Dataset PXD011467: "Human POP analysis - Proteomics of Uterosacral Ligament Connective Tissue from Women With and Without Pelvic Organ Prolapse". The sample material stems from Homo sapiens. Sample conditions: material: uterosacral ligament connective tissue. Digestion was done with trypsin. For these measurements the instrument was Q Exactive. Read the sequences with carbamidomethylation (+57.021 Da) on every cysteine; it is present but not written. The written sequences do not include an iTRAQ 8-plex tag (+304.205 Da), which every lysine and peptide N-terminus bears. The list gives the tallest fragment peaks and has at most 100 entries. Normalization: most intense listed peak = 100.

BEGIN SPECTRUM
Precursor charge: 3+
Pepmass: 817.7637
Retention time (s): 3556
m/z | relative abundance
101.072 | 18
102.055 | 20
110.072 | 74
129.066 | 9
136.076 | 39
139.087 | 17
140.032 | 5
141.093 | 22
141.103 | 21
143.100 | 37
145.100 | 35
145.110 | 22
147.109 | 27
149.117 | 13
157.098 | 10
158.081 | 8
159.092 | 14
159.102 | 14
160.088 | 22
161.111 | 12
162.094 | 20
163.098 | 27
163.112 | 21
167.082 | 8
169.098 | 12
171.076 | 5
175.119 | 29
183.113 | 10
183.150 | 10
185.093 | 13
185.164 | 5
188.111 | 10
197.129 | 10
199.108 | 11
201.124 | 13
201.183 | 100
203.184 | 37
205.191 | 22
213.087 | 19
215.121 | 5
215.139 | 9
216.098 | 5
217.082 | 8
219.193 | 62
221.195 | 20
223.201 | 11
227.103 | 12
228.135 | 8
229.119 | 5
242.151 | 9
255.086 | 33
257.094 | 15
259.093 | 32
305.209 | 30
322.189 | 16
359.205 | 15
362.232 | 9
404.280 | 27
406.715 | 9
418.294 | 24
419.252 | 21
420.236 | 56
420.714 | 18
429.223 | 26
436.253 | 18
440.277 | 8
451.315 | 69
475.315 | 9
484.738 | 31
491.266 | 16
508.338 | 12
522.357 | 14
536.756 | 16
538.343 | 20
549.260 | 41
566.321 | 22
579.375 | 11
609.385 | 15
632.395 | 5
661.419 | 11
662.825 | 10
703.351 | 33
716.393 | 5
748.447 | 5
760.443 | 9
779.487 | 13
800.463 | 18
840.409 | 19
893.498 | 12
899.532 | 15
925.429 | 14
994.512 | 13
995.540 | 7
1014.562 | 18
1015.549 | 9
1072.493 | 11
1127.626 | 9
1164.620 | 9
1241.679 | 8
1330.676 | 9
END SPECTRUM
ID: DAPDHQELNLDVSLQLPSR (high)
Mods: only the fixed ones
Elemental formula: C98[13C]7H171N30[15N]O36
Monoisotopic mass: 2450.2708 Da
Mass error: -0.6 ppm
Bonds covered: 12 of 18
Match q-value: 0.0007
Source protein: Complement C3 (C3, P01024)
Position in protein: 1285-1303
Stretches of unproven order: A2-D4, S13-L16, P17-S18
Interpreted peaks:
- imm Q, 101.072
- imm E, 102.055
- imm H, 110.072
- y1+, 175.119
- y4-NH3++, 228.135
- tag ion, 305.209
- y3+, 359.205
- b1+, 420.236
- b5++, 420.714
- b6++, 484.738
- b7++, 549.260
- b9++, 662.825
- b4+, 703.351
- y7+, 800.463
- b5+, 840.409
- y8+, 899.532
- y9+, 1014.562
- y10+, 1127.626
- y11+, 1241.679